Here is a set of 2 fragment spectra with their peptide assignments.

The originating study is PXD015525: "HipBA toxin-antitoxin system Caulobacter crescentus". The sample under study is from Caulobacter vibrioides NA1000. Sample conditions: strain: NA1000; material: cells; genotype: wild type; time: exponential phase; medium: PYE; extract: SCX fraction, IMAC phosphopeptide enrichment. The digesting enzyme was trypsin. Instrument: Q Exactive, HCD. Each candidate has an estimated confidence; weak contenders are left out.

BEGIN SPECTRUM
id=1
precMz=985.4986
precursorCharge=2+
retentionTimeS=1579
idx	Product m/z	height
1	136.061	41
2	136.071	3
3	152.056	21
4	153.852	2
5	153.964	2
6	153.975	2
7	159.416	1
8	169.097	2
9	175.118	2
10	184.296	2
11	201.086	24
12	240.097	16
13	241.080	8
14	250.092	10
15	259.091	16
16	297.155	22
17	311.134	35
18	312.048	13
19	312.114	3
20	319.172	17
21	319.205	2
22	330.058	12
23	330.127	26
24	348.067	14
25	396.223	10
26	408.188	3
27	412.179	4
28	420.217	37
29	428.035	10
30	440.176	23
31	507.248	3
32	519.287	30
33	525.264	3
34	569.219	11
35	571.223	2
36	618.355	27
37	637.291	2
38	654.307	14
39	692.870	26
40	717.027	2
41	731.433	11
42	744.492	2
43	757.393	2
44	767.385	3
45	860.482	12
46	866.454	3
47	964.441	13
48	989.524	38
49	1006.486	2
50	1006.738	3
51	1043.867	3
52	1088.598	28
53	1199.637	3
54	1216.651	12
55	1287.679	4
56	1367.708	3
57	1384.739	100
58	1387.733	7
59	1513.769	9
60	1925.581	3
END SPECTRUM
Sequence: QQAEEPAQVEEIVVTGSR
Probability correct: 99%
Calculated mass: 1968.9752 Da
Taxon: Caulobacter vibrioides
Termini: one end was not made by the enzyme
What each peak is: y13 at 1384.739; y9 at 989.524; y4 at 420.217; b3-NH3 at 311.134; y5 at 519.287; y10 at 1088.598; y6 at 618.355; AEE internal at 330.127; y13 2+ at 692.870; AE internal at 201.086; b4-NH3 at 440.176; PAQ internal at 297.155; y3 at 319.172; b2-NH3 at 240.097; EE internal at 259.091; PAQVEE internal at 654.307; b9-NH3 at 964.441; y11 at 1216.651; y8 at 860.482; y7 at 731.433; b5-NH3 at 569.219; PAQV internal at 396.223; y14 at 1513.769; EE-H2O internal at 241.080; y12 at 1287.679; y13-NH3 at 1367.708; PAQVE internal at 525.264; y11-NH3 at 1199.637; y1 at 175.118; y14 2+ at 757.393; PA internal at 169.097

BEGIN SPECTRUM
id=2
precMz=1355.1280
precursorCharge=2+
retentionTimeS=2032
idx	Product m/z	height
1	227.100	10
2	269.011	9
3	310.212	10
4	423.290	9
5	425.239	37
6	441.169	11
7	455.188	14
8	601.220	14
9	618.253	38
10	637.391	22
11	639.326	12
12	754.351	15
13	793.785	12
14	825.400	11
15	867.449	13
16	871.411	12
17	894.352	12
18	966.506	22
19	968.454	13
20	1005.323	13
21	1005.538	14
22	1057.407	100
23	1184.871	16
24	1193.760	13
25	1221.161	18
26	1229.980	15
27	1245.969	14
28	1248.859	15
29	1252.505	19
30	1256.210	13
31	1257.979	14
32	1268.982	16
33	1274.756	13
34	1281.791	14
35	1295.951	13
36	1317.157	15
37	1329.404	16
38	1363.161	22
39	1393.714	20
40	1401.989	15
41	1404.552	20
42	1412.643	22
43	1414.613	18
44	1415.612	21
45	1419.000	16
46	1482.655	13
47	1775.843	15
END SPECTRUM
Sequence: IVDPLVDDVAEEPLFPENNYYEE
Probability correct: 90%
Calculated mass: 2708.2381 Da
Taxon: Caulobacter vibrioides
Termini: one end was not made by the enzyme
What each peak is: y8 at 1057.407; PENNY internal at 618.253; b4 at 425.239; b9 at 966.506; b6 at 637.391; y11 isotope at 1415.612; y11 at 1414.613; PENN internal at 455.188; b8 at 867.449; PLV internal at 310.212